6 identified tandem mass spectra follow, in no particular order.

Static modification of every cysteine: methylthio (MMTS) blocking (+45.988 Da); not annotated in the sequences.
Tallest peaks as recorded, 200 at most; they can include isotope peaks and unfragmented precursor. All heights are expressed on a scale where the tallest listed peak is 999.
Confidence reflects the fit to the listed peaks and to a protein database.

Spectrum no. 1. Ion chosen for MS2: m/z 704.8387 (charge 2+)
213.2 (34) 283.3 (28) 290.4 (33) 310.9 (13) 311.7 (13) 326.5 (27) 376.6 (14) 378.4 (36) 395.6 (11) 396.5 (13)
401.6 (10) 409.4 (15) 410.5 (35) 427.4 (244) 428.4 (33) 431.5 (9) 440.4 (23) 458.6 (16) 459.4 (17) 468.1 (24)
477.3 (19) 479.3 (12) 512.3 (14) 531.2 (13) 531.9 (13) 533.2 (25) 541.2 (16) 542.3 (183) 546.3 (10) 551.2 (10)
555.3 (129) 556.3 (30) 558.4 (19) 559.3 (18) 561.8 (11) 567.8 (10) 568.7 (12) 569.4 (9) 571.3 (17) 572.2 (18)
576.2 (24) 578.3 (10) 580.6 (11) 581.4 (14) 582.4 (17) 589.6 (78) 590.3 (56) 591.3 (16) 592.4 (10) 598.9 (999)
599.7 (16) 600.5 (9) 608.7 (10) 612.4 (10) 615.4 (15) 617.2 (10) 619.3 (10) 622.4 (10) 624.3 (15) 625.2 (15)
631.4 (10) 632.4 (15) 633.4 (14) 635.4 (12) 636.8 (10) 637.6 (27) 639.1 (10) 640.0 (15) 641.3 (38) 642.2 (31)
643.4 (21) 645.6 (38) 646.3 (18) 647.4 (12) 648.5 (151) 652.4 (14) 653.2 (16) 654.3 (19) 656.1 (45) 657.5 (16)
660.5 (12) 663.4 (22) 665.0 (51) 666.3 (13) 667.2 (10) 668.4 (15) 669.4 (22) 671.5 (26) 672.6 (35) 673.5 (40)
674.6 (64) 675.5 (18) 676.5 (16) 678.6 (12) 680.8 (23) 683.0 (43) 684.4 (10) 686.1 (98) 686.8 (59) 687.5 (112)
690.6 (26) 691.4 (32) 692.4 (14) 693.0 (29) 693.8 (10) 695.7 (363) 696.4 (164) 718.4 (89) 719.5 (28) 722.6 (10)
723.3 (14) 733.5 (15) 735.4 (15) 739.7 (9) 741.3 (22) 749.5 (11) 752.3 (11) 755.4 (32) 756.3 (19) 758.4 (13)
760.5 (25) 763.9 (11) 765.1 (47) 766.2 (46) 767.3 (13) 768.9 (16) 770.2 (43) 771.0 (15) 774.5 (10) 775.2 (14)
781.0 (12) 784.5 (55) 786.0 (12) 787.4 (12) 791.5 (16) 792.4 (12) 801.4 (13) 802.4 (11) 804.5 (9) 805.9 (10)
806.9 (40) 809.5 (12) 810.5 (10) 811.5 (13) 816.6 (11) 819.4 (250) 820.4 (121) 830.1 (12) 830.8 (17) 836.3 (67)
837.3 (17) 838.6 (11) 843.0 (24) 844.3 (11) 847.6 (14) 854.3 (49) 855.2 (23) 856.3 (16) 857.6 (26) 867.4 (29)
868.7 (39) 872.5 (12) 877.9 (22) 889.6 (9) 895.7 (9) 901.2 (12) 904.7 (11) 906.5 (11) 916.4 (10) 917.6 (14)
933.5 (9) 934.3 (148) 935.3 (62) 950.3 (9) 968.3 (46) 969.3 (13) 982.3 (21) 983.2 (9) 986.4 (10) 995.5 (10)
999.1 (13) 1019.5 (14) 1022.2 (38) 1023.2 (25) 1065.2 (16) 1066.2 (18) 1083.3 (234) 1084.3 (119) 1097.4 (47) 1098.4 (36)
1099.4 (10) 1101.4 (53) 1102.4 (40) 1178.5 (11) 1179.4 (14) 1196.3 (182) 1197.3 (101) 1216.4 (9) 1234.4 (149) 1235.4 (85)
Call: LVLCDTYKHDR
How sure: high, 99%
Matched intensity: 53%
Bond coverage: 9 of 10
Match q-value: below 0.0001
Source protein: Glutamine synthetase (BEMITA_LOCUS6717, A0A7S5HG41)
Neutral mass: 1407.663 Da
Residues whose order the peaks leave open: H9-D10
Labelled peaks: 213.2 = b2+; 427.4 = y3+; 428.4 = y3+ isotope; 542.3 = y8++; 555.3 = y4+; 556.3 = y4+ isotope; 590.3 = b5+; 591.3 = b5+ isotope; 598.9 = y9++; 648.5 = y10++; 691.4 = b6+; 692.4 = b6+ isotope; 695.7 = parent-H2O++; 718.4 = y5+; 719.5 = y5+ isotope; 819.4 = y6+; 820.4 = y6+ isotope; 836.3 = b7-H2O+; 837.3 = b7-H2O+ isotope; 854.3 = b7+; 855.2 = b7+ isotope; 934.3 = y7+; 935.3 = y7+ isotope; 982.3 = b8+; 983.2 = b8+ isotope; 1083.3 = y8+; 1084.3 = y8+ isotope; 1196.3 = y9+; 1197.3 = y9+ isotope; 1234.4 = b10+; 1235.4 = b10+ isotope

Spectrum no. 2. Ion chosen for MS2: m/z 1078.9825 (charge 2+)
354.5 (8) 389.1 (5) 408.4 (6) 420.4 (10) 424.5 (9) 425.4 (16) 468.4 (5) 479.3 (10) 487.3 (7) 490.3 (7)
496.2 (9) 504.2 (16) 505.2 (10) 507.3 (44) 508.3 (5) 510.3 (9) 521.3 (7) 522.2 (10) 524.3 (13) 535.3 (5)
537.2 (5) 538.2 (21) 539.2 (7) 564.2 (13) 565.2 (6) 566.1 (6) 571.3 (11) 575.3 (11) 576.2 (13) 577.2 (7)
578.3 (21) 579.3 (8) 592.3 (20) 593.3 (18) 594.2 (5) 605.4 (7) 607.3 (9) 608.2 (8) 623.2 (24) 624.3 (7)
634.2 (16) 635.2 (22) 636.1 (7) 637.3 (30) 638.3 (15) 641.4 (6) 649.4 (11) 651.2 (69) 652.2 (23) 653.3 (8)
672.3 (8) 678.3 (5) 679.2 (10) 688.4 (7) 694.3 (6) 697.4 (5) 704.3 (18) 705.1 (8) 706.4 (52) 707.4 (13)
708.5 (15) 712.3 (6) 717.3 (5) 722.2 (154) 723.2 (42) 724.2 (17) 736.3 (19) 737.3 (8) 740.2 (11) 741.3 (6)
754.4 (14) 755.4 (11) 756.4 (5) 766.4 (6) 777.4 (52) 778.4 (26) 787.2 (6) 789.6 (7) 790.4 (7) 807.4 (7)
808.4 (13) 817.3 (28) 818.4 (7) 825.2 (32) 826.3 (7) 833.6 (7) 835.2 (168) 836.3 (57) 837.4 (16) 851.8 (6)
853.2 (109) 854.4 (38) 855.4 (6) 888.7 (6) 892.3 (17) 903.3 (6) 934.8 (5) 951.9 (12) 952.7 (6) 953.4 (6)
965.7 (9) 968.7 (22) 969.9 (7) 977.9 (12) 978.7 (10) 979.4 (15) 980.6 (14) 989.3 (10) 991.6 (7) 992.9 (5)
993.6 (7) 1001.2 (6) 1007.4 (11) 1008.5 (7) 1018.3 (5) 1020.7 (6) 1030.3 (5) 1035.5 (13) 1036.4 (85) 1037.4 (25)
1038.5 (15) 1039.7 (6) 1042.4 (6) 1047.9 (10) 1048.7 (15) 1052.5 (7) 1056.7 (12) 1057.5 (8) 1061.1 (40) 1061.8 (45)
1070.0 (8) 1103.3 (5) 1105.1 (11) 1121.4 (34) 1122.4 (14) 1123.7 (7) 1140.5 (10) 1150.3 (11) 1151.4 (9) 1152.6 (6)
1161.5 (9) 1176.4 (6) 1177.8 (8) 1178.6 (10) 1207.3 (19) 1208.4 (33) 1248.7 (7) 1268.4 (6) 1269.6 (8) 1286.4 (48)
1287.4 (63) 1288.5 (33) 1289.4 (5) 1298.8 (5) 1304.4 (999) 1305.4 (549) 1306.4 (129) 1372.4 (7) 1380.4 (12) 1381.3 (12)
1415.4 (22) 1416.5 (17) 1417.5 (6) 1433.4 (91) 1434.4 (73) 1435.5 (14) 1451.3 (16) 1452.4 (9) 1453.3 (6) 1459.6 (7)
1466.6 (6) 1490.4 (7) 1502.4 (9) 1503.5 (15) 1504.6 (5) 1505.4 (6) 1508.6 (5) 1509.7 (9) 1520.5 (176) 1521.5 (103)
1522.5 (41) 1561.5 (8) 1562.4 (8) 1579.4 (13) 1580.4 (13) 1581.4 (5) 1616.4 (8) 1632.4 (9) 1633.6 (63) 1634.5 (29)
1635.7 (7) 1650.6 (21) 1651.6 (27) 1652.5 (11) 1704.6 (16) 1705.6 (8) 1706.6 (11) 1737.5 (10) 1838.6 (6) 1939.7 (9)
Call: VGCFALSEPGNGSDAGAASTTAK
How sure: high, 99%
Matched intensity: 55%
Bond coverage: 7 of 22
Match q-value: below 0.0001
Source protein: Short-chain specific acyl-CoA dehydrogenase, mitochondrial (BEMITA_LOCUS4848, A0A9P0A3M2)
Neutral mass: 2155.950 Da
Residues whose order the peaks leave open: V1-A5, S7-E8, P9-N11, G12-D14, A15-A17, S19-K23
Labelled peaks: 507.3 = y5+; 508.3 = y5+ isotope; 578.3 = y6+; 579.3 = y6+ isotope; 637.3 = b6+; 638.3 = b6+ isotope; 777.4 = y9+; 778.4 = y9+ isotope; 817.3 = y18++; 825.2 = a8+; 835.2 = b8-H2O+; 836.3 = b8-H2O+ isotope; 853.2 = b8+; 854.4 = b8+ isotope; 1036.4 = y12+; 1037.4 = y12+ isotope; 1121.4 = b11+; 1122.4 = b11+ isotope; 1286.4 = y15-H2O+; 1287.4 = y15-NH3+; 1288.5 = y15-NH3+ isotope; 1304.4 = y15+; 1305.4 = y15+ isotope; 1433.4 = y16+ or b15-H2O+; 1520.5 = y17+; 1521.5 = y17+ isotope; 1650.6 = b18+

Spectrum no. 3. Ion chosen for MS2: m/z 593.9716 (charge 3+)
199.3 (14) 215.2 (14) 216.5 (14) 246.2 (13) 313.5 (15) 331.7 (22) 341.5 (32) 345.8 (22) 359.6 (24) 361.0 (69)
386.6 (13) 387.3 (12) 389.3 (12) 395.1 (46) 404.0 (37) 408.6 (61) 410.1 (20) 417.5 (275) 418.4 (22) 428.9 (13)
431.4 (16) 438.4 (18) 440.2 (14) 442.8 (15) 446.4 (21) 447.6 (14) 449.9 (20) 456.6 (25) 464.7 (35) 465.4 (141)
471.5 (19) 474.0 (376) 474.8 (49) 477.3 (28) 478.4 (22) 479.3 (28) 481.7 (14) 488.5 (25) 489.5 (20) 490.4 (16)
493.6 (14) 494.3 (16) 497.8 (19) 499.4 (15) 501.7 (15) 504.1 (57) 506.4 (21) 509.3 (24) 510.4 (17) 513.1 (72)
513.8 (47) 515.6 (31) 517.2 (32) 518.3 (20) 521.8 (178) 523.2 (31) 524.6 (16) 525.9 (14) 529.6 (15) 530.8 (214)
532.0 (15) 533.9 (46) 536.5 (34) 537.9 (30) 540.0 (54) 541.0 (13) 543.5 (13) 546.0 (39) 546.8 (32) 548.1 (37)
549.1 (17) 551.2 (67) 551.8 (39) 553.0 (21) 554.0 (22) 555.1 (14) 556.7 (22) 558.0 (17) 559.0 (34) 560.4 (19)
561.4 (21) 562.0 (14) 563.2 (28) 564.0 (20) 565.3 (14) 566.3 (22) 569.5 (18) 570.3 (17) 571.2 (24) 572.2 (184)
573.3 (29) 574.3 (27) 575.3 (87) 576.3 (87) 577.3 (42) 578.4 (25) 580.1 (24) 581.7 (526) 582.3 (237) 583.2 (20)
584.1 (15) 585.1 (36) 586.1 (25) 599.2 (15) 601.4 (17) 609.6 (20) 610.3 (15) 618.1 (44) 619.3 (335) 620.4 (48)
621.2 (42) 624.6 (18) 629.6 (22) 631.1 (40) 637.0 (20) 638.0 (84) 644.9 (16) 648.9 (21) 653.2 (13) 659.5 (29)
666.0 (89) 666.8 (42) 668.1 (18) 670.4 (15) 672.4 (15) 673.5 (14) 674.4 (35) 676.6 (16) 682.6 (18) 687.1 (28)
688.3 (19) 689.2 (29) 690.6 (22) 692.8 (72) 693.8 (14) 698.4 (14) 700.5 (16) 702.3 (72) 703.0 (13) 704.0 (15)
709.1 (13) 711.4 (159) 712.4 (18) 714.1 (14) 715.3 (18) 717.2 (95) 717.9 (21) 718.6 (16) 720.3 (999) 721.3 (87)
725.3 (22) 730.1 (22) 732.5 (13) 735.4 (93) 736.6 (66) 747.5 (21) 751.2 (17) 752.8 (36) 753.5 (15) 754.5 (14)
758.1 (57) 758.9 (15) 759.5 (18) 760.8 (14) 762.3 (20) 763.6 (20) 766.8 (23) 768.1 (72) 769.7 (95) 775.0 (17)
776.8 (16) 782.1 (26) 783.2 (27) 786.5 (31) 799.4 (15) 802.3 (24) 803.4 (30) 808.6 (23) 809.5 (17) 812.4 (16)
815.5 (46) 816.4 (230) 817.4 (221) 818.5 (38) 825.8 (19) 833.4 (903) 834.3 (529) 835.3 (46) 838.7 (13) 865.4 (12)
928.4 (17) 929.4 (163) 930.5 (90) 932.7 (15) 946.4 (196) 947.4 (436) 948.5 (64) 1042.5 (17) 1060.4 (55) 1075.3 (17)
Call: SGTIFDNVLITDDIEK
How sure: high, 99%
Matched intensity: 48%
Bond coverage: 8 of 15
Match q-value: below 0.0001
Source protein: Calreticulin (BEMITA_LOCUS9608, A0A7S5LJX4)
Neutral mass: 1778.893 Da
Residues whose order the peaks leave open: S1-I4, D6-N7, D13-K16
Labelled peaks: 417.5 = y7++ or b8++; 465.4 = b9-H2O++ or y8-NH3++; 474.0 = y8++ or b9++; 504.1 = y4+; 521.8 = b10-H2O++; 530.8 = b10++; 581.7 = b11++; 619.3 = y5+; 620.4 = y5+ isotope; 638.0 = y11++; 711.4 = y12++; 720.3 = y6+; 721.3 = y6+ isotope; 735.4 = b7+; 816.4 = y7-NH3+ or b8-H2O+; 833.4 = y7+; 929.4 = b9-H2O+ or y8-NH3+; 946.4 = y8+; 947.4 = b9+; 948.5 = b9+ isotope

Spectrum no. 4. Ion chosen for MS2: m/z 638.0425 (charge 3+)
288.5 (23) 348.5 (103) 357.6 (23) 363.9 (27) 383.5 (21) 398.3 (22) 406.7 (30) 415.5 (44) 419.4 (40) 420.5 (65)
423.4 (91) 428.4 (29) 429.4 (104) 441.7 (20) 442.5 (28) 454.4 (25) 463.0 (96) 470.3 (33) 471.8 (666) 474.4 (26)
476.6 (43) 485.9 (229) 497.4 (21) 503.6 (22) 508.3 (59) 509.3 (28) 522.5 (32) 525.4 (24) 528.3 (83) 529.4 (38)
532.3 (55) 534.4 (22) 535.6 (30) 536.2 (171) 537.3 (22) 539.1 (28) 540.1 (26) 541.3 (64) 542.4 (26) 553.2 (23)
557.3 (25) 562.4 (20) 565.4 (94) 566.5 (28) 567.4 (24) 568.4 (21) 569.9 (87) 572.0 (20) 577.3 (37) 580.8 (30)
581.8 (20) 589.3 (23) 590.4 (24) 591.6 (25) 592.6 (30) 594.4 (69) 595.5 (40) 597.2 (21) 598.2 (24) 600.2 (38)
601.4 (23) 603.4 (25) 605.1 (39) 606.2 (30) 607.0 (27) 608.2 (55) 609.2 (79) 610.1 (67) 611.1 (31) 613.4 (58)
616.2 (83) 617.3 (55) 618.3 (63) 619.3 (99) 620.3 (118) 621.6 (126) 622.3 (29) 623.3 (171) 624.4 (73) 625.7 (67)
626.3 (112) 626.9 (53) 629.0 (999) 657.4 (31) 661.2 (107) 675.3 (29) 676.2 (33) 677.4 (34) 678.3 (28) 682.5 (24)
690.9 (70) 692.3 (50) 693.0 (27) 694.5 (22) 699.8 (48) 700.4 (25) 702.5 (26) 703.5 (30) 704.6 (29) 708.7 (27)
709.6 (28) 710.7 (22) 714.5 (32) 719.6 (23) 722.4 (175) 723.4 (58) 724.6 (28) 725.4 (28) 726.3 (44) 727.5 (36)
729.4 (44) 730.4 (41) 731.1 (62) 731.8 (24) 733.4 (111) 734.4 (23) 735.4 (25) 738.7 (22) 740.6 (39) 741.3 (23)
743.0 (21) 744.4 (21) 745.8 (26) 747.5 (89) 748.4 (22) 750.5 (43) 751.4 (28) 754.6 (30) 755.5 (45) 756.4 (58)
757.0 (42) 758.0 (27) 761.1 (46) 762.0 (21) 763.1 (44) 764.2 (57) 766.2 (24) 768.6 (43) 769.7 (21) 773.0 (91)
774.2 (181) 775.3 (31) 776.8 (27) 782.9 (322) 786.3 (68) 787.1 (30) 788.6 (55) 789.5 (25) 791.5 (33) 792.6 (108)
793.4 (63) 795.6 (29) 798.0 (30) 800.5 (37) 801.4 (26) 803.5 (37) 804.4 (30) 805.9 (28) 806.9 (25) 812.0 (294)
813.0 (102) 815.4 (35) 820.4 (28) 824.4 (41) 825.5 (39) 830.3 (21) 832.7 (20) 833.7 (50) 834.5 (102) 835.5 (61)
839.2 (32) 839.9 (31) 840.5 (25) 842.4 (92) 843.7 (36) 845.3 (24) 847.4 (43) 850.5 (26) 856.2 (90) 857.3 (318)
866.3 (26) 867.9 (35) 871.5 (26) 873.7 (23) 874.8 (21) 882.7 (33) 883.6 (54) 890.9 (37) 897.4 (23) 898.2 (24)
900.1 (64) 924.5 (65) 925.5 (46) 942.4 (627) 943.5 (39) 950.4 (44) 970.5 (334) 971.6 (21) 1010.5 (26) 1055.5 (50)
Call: KISSIQSIIPALELANSK
How sure: high, 99%
Matched intensity: 30%
Bond coverage: 8 of 17
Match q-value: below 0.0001
Source protein: Heat shock protein 60 (BEMITA_LOCUS8461, A0A7S5HG04)
Neutral mass: 1911.106 Da
Residues whose order the peaks leave open: K1-S3, S4-I8, E13-L14, N16-K18
Labelled peaks: 423.4 = y8++; 429.4 = b8++; 471.8 = y9++; 485.9 = b9++; 528.3 = y10++; 569.9 = b11++; 619.3 = y12-H2O++; 626.3 = b12++; 661.2 = y6+; 747.5 = b14++; 774.2 = y7+; 775.3 = y7+ isotope; 782.9 = b15++; 792.6 = y15++; 845.3 = y8+; 857.3 = b8+; 942.4 = y9+; 943.5 = y9+ isotope; 970.5 = b9+; 971.6 = b9+ isotope; 1055.5 = y10+

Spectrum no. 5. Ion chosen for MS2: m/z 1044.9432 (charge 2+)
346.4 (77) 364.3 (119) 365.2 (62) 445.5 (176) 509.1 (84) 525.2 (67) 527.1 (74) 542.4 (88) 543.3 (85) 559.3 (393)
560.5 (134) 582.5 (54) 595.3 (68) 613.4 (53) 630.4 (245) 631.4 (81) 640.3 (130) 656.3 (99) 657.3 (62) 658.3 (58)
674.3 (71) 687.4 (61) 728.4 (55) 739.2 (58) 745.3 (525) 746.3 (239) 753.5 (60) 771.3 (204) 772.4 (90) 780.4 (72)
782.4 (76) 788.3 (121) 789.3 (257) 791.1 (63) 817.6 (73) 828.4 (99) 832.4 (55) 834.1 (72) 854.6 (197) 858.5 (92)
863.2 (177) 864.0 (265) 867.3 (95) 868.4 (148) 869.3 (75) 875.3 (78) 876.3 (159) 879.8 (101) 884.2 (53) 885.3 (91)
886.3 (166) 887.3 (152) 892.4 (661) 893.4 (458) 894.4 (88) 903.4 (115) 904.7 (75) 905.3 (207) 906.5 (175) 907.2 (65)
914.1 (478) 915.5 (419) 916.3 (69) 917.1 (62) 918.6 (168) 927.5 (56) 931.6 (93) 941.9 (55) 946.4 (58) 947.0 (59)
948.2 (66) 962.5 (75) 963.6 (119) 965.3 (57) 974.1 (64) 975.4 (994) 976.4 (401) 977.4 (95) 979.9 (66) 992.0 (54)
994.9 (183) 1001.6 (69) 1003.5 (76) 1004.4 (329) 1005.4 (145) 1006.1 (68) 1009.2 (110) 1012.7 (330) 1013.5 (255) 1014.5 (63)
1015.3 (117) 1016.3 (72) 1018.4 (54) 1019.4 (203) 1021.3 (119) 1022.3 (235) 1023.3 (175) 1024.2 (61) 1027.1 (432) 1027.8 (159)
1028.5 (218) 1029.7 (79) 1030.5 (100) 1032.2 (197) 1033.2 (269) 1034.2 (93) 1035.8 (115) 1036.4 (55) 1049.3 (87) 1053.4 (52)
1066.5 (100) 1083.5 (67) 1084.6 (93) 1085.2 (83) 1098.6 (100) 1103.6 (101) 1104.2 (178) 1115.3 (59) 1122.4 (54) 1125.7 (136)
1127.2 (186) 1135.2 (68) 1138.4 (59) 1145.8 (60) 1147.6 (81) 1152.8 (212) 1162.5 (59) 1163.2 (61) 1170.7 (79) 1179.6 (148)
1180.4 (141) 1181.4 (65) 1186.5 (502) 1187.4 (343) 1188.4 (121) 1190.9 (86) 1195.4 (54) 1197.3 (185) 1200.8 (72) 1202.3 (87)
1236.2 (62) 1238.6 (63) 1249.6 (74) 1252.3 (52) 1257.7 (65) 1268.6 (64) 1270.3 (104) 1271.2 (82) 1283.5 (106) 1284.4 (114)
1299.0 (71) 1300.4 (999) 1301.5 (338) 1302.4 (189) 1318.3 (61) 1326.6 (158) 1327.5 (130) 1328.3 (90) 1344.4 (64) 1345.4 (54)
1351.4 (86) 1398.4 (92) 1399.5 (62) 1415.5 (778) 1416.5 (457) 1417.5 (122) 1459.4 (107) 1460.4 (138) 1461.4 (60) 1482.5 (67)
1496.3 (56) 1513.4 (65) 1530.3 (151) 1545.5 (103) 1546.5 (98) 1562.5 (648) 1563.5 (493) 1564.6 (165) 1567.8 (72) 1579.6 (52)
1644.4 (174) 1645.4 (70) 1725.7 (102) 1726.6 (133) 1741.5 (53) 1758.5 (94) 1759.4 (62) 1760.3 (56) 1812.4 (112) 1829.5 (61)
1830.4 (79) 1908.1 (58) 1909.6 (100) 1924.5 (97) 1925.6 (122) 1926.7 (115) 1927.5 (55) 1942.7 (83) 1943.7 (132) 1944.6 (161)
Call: MMTYFDNFFM(ox)DANNAIK
How sure: high, 99%
Matched intensity: 37%
Bond coverage: 13 of 16
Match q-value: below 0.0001
Neutral mass: 2087.872 Da
Residues whose order the peaks leave open: none
Labelled peaks: 509.1 = b4-H2O+; 527.1 = b4+; 559.3 = y5+; 560.5 = y5+ isotope; 613.4 = y6-NH3+; 630.4 = y6+; 631.4 = y6+ isotope; 674.3 = b5+; 728.4 = y7-NH3+; 745.3 = y7+; 746.3 = y7+ isotope; 771.3 = b6-H2O+; 772.4 = b6-H2O+ isotope; 789.3 = b6+; 885.3 = b7-H2O+; 886.3 = b7-NH3+; 892.4 = y8+; 893.4 = y8+ isotope; 903.4 = b7+; 914.1 = y15++; 1035.8 = parent-H2O++; 1180.4 = b9-NH3+; 1181.4 = b9-NH3+ isotope; 1186.5 = y10+; 1187.4 = y10+ isotope; 1197.3 = b9+; 1300.4 = y11+; 1301.5 = y11+ isotope; 1344.4 = b10+; 1345.4 = b10+ isotope; 1415.5 = y12+; 1416.5 = y12+ isotope; 1459.4 = b11+; 1513.4 = b12-NH3+; 1562.5 = y13+; 1563.5 = y13+ isotope; 1725.7 = y14+; 1726.6 = y14+ isotope; 1741.5 = b14-NH3+; 1758.5 = b14+; 1759.4 = b14+ isotope; 1829.5 = b15+; 1830.4 = b15+ isotope; 1942.7 = b16+

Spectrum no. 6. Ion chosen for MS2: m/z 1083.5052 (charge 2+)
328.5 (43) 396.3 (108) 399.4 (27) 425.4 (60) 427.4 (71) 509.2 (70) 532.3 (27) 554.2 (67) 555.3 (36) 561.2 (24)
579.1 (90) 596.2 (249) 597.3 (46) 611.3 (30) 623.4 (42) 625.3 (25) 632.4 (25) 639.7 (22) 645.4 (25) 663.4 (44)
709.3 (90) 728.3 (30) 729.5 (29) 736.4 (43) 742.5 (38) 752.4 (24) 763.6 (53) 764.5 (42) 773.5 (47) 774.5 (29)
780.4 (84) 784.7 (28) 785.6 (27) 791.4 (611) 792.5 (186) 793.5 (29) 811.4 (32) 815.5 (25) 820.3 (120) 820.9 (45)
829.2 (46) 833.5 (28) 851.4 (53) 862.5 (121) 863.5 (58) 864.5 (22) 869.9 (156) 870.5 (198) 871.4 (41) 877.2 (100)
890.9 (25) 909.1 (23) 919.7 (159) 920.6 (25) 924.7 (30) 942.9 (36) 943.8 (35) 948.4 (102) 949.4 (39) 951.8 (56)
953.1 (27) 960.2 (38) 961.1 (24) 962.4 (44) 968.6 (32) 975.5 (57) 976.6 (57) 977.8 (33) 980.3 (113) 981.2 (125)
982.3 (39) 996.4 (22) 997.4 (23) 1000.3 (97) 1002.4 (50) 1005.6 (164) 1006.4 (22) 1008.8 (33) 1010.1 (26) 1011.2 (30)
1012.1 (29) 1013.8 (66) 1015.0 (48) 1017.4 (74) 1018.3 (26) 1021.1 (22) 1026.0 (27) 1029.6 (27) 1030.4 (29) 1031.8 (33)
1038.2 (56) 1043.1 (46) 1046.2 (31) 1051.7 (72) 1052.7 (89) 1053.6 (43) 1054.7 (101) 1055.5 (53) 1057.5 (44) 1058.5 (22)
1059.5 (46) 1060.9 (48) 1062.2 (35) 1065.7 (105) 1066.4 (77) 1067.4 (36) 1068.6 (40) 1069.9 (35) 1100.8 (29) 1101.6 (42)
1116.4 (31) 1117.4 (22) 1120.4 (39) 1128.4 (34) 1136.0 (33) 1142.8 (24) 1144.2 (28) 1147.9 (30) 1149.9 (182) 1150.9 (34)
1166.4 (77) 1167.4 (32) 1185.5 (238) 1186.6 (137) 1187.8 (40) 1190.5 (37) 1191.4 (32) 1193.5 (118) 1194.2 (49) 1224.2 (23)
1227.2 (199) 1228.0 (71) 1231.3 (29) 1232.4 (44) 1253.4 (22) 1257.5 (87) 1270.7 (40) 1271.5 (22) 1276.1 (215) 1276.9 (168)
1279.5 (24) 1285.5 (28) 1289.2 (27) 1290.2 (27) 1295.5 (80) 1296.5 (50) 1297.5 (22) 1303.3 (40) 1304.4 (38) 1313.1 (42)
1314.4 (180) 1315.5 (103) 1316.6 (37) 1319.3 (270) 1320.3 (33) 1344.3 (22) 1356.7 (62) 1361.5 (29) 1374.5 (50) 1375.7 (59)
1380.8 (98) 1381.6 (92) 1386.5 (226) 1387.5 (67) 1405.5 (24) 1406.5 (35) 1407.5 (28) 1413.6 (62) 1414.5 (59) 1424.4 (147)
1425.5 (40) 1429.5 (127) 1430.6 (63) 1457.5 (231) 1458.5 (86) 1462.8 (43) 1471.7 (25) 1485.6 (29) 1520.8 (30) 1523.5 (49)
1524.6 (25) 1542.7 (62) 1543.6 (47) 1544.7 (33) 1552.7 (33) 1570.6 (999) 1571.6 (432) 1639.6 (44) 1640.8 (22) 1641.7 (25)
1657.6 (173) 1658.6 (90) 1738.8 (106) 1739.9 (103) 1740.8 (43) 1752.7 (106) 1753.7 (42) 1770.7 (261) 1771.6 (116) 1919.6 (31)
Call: ITADELVEEKEEALSICNN
How sure: high, 99%
Matched intensity: 30%
Bond coverage: 12 of 18
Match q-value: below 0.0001
Source protein: Malate dehydrogenase (BEMITA_LOCUS5247, A0A7S5HG12)
Neutral mass: 2164.996 Da
Residues whose order the peaks leave open: I1-L6
Labelled peaks: 596.2 = y5+; 597.3 = y5+ isotope; 709.3 = y6+; 909.1 = y8+; 1000.3 = b9+; 1038.2 = y9+; 1128.4 = b10+; 1166.4 = y10+; 1167.4 = y10+ isotope; 1257.5 = b11+; 1295.5 = y11+; 1296.5 = y11+ isotope; 1386.5 = b12+; 1387.5 = b12+ isotope; 1424.4 = y12+; 1425.5 = y12+ isotope; 1429.5 = a13+; 1457.5 = b13+; 1458.5 = b13+ isotope; 1523.5 = y13+; 1524.6 = y13+ isotope; 1552.7 = b14-H2O+; 1570.6 = b14+; 1571.6 = b14+ isotope; 1639.6 = b15-H2O+; 1640.8 = b15-H2O+ isotope; 1657.6 = b15+; 1658.6 = b15+ isotope; 1752.7 = b16-H2O+; 1770.7 = b16+; 1771.6 = b16+ isotope; 1919.6 = b17+

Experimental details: Sample species: Bemisia tabaci. Adults ground in liquid nitrogen, TCA-acetone precipitation, urea solubilisation, DTT reduction, MMTS blocking, trypsin digestion, SPE desalting; nanoLC C18 on LTQ Orbitrap Velos, top-10 DDA, triplicate injections with blanks. Sample conditions: material: whole adult insects; medium: cotton seedlings. The digest was prepared with trypsin. The spectra were recorded on LTQ Orbitrap Velos. Low-resolution MS/MS; allow 0.5 m/z on fragment masses.